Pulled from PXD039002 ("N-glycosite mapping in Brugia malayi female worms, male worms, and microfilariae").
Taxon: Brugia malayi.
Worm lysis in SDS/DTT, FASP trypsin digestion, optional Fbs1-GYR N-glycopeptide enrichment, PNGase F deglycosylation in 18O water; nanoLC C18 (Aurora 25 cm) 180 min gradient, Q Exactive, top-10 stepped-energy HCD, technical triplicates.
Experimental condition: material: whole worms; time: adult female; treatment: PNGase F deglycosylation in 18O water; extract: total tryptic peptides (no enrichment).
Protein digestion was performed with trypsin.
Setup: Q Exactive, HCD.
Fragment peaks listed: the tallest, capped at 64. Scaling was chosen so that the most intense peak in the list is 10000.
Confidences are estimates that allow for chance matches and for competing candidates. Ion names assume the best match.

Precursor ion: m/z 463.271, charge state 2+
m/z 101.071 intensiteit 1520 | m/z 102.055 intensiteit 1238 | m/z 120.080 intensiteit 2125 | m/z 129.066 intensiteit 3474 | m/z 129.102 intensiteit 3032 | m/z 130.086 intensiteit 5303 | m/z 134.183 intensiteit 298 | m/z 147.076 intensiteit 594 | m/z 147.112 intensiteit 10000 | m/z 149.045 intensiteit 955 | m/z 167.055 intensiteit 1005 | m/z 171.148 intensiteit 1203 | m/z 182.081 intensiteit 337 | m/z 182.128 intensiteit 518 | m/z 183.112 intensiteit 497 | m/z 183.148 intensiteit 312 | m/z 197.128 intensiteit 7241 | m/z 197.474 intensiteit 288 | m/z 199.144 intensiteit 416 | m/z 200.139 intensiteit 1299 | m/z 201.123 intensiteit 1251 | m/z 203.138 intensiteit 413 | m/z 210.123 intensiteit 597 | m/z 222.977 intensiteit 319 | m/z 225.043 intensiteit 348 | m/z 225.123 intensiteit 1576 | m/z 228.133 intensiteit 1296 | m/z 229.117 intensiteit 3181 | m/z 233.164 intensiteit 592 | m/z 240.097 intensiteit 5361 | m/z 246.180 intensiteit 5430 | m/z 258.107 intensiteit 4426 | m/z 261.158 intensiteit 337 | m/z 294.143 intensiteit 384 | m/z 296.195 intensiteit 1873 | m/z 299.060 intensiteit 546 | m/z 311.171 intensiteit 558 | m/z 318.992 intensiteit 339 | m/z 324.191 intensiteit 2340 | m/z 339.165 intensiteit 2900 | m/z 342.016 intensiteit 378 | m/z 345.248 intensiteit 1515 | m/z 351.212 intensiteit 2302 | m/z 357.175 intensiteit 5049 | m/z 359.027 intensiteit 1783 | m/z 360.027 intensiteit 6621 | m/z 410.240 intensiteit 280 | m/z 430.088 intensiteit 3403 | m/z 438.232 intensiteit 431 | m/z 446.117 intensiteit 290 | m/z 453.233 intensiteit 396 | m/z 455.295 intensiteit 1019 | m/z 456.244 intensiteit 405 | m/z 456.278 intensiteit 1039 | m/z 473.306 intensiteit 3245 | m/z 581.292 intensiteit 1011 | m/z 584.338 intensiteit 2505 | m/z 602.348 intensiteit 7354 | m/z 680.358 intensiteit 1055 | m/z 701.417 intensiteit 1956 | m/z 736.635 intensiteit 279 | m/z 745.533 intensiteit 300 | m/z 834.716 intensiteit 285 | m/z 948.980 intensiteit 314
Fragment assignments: 147.112 -> y1 +K; 246.180 -> y2 +V; 345.248 -> y3 +V; 473.306 -> y4 +Q; 602.348 -> y5 +E; 701.417 -> y6 +V; 351.212 -> y6++; 225.123 -> b2 +(pyro)-QL; 324.191 -> b3 +V; 453.233 -> b4 +E; 581.292 -> b5 +Q; 680.358 -> b6 +V; 129.102 -> y1-H2O; 130.086 -> y1-NH3; 455.295 -> y4-H2O; 456.278 -> y4-NH3; 584.338 -> y5-H2O; 197.128 -> a2; 296.195 -> a3; 171.148 -> internal VV-CO; 199.144 -> internal VV; 200.139 -> internal QV-CO; 201.123 -> internal VE-CO; 228.133 -> internal QV; 229.117 -> internal VE; 240.097 -> internal EQ-H2O; 258.107 -> internal EQ; 339.165 -> internal VEQ-H2O; 357.175 -> internal VEQ; 456.244 -> internal VEQV; 101.071 -> imm. Q; 102.055 -> imm. E
Rank 1: (pyro)-QLVEQVVK
Assignment confidence: 0.99
Not ruled out: none
PTMs: cyclisation to pyroglutamate on the N-terminus | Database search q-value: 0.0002 | Order not shown by the fragments: Q1-L2